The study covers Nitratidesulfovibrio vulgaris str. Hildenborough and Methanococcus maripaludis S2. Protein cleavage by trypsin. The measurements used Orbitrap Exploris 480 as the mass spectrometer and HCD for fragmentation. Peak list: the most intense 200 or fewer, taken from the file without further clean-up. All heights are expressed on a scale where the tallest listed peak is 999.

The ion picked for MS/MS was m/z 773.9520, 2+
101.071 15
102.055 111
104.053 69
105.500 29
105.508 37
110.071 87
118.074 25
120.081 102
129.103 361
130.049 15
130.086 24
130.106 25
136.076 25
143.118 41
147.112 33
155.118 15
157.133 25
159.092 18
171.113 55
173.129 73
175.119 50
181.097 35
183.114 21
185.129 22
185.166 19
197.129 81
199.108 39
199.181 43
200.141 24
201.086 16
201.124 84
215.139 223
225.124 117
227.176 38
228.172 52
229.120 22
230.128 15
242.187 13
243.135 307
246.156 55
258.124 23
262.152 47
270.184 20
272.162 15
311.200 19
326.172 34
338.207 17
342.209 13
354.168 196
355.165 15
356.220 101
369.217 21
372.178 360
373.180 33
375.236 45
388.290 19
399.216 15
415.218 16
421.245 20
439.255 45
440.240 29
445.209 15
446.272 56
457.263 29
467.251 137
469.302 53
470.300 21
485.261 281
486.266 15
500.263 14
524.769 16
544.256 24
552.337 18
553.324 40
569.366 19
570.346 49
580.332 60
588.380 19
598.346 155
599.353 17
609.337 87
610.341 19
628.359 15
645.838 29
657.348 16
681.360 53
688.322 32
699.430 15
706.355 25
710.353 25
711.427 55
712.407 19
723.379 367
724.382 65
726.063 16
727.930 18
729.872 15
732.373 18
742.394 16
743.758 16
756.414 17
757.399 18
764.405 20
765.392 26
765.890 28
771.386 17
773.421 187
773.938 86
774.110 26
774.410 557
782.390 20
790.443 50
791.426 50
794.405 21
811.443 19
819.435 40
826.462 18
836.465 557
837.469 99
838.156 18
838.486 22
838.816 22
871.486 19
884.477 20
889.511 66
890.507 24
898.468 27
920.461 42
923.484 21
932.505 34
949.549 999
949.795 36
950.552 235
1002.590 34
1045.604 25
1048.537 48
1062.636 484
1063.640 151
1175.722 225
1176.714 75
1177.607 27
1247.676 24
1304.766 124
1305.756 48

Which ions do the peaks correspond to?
[(175.119, "y(1) +R"), (262.152, "y(2) +S"), (375.236, "y(3) +L"), (446.272, "y(4) +A"), (609.337, "y(5) +Y"), (723.379, "y(6) +N"), (836.465, "y(7) +L"), (949.549, "y(8) +I"), (1062.636, "y(9) +I"), (1175.722, "y(10) +L"), (1304.766, "y(11) +E"), (243.135, "b(2) +EL"), (372.178, "b(3) +E"), (485.261, "b(4) +L"), (598.346, "b(5) +I"), (711.427, "b(6) +I"), (706.355, "y(6)-NH3"), (819.435, "y(7)-NH3"), (1045.604, "y(9)-NH3"), (225.124, "b(2)-H2O"), (354.168, "b(3)-H2O"), (467.251, "b(4)-H2O"), (580.332, "b(5)-H2O"), (102.055, "a(1)"), (215.139, "a(2)"), (157.133, "int(AL-CO)"), (173.129, "int(LS-CO)"), (183.114, "int(LS-H2O)"), (185.129, "int(AL)"), (199.181, "int(LI-CO)"), (201.124, "int(LS)"), (227.176, "int(LI)"), (272.162, "int(ALS)"), (338.207, "int(LEL-H2O)"), (356.220, "int(LEL)"), (469.302, "int(LELI)"), (136.076, "Imm-Y"), (373.180, "b(3) isotope"), (486.266, "b(4) isotope"), (599.353, "b(5) isotope"), (610.341, "y(5) isotope"), (724.382, "y(6) isotope"), (837.469, "y(7) isotope"), (950.552, "y(8) isotope"), (1063.640, "y(9) isotope")]

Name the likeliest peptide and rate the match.
#1 ELELIILNYALSR | 99%